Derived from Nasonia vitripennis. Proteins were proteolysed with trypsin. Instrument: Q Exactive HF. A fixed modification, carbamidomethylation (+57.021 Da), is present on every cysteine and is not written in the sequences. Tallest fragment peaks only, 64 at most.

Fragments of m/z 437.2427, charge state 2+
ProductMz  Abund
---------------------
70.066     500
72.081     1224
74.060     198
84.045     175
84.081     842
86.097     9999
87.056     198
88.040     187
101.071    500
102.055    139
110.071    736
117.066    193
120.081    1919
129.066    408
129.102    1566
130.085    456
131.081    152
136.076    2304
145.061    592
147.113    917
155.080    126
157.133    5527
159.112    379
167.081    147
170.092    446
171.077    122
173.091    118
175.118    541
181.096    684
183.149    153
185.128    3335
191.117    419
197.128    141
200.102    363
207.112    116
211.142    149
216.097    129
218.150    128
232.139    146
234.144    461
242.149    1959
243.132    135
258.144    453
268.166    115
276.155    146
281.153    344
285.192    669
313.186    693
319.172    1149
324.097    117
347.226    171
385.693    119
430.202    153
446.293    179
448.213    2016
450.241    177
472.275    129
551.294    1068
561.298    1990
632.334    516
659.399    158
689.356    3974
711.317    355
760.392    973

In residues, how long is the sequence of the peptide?
9 amino acid residues.

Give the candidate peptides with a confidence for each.
LAGALESGR (0.99)

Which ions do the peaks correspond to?
84.045  E-H2O immonium
86.097  L/I immonium
101.071  internal-AG-CO
102.055  E immonium
117.066  internal-SG-CO
129.066  internal-AG
145.061  internal-SG
157.133  a2
175.118  y1
185.128  b2
200.102  internal-AGA
216.097  y4-NH3(2+)
232.139  y2
242.149  b3
243.132  internal-LE
281.153  y5(2+)
285.192  a4
313.186  b4
319.172  y3
430.202  y4-H2O
448.213  y4
561.298  y5
632.334  y6
689.356  y7
760.392  y8